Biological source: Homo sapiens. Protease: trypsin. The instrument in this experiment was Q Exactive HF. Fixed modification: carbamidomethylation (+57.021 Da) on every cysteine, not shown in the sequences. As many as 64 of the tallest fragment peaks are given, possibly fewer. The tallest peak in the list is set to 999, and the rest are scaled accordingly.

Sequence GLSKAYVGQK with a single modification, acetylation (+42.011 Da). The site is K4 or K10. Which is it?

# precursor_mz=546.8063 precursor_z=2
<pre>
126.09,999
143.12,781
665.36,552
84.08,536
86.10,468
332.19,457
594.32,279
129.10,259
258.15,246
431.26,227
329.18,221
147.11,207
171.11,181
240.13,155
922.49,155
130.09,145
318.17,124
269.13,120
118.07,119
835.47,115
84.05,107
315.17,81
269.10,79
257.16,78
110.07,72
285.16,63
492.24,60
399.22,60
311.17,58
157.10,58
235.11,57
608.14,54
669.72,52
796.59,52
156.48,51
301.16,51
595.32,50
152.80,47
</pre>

The observation of y3+ at 332.19, y5+ at 594.32 and y6+ at 665.36 is consistent with K4 and inconsistent with K10. The location is K4: GLSK(+42.01)AYVGQK.

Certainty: very strong
Annotated peaks: immonium Q-NH3 (84.05), immonium K-NH3 (84.08), immonium L/I (86.10), immonium K(ac)-NH3 (126.09), y1-H2O+ (129.10), y1-NH3+ (130.09), a2+ (143.12), y1+ (147.11), int VG (157.10), b2+ (171.11), b3-H2O+ (240.13), y2-H2O+ (257.16), b3+ (258.15), int SK(+42.01)A-H2O (311.17), y3-NH3+ (315.17), int SK(+42.01)A (329.18), y3+ (332.19), y4+ (431.26), int SK(+42.01)AY (492.24), y5+ (594.32), y6+ (665.36), y7+ (835.47), y8+ (922.49)